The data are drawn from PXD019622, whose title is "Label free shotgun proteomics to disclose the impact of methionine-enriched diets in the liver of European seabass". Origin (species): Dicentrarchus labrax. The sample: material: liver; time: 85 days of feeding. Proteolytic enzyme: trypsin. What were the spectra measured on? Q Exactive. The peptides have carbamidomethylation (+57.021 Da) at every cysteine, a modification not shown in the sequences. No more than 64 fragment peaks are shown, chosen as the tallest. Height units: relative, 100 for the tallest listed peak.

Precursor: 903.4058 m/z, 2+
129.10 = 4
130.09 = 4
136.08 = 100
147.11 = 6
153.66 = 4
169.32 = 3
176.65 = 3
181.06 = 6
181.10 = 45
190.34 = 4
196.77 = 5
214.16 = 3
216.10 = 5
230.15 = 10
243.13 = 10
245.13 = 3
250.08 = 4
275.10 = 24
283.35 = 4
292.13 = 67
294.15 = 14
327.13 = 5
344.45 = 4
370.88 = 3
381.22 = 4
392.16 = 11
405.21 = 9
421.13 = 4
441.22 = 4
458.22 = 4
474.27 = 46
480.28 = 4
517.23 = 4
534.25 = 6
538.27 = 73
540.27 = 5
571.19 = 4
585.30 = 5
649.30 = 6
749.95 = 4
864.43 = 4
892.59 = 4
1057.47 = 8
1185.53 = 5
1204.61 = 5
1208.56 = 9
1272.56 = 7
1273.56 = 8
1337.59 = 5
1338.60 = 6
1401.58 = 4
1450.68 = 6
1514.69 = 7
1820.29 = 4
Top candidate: YQLESQENFEPFM(ox)K, 99%
Formula: C81H116N18O27S
Precursor mass error: -0.4 ppm
Matched intensity: 78%
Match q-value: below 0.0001
Observed mass: 1804.797 Da
Fragment matches:
y1-H2O 129.10
y1-NH3 130.09
imm(Y) 136.08
y1 147.11
internal SQ 216.10
y2-CH4SO 230.15
internal LE 243.13
internal PF 245.13
b2-NH3 275.10
b2 292.13
y2 294.15
internal PFM(ox) 392.16
b3 405.21
y3 441.22
internal QLES 458.22
y4-CH4SO 474.27
b4-NH3 517.23
b4 534.25
y4 538.27
y5-H2O 649.30
y7-CH4SO 864.43
y8 1057.47
y9 1185.53
y10-CH4SO 1208.56
y10 1272.56
y10 isotope 1273.56
y11-CH4SO 1337.59
y11-CH4SO isotope 1338.60
y11 1401.58
y12-CH4SO 1450.68
y12 1514.69